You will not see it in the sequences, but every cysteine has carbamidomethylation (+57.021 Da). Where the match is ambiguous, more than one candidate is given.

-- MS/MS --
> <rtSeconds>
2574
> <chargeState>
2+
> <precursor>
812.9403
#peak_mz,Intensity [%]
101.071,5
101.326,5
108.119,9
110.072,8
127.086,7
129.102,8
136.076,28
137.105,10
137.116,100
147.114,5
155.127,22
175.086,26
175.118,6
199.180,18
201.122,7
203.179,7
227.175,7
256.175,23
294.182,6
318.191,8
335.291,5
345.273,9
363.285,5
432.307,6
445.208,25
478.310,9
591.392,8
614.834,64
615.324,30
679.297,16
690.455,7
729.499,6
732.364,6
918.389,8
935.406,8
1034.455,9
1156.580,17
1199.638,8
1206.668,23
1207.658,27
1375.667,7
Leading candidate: K[+8.0142]LLDLVQQSCNYK[+8.0142] - 99%
Calculated mass: 1623.8625 Da
Precursor mass error: +2.2 ppm
Protein: NHP2-like protein 1 (SNU13, P55769)
Residues: 21-33
Labelled peaks: y1-H2O 137.116; Imm-Y 136.076; y1 155.127; y5 679.297; b4 478.310; b3-H2O 345.273; y7 935.406; y7-NH3 918.389; b5 591.392; y2 318.191; b6 690.455; y11 1375.667; b3 363.285; a3 335.291; Imm-Q 101.071

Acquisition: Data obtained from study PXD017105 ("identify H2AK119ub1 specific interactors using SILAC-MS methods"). The sample was taken from Homo sapiens. Conditions of this sample: strain: HEK293T; material: nuclear extract pull-down; extract: mononucleosome pull-down, in-gel digest; bait: H2AK119ub1 mononucleosome and unmodified H2A mononucleosome mixed. Protease used: trypsin. Instrument used: Q Exactive. Fragmentation used: HCD.